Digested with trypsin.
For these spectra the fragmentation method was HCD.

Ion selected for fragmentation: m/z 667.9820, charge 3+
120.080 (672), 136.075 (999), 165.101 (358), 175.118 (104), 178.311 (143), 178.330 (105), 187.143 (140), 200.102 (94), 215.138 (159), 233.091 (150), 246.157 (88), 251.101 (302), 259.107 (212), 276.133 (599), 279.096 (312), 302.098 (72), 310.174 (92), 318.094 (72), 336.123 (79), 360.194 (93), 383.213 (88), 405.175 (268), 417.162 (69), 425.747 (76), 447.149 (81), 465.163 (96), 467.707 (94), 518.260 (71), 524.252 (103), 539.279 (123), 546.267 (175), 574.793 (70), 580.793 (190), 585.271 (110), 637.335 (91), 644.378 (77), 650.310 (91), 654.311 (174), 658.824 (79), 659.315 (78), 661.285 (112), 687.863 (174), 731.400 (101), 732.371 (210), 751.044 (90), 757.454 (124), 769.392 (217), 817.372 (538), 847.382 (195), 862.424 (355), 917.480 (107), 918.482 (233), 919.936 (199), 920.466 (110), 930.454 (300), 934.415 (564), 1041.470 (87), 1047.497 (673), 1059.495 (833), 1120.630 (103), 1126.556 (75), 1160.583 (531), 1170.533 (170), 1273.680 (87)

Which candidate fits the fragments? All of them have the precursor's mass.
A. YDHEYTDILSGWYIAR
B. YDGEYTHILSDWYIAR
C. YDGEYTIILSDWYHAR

Answer C: YDGEYTIILSDWYHAR. Count of matched b and y ions: 6 for A, 11 for B and 19 for C.

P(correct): 99%
Fragment annotation:
- 136.075: immonium Y
- 1047.497: y8
- 934.415: y7
- 1160.583: y9
- 862.424: y14++
- 279.096: b2
- 251.101: a2
- 769.392: y12++
- 919.936: y15++
- 847.382: y6
- 580.793: y9++
- 687.863: y11++
- 215.138: internal TI
- 187.143: internal TI-CO
- 175.118: y1
- 524.252: y8++
- 465.163: b4
- 467.707: y7++
- 637.335: y10++
- 383.213: y3
- 246.157: y2
- 1273.680: y10
- 447.149: b4-H2O
- 336.123: b3
- 302.098: internal DGE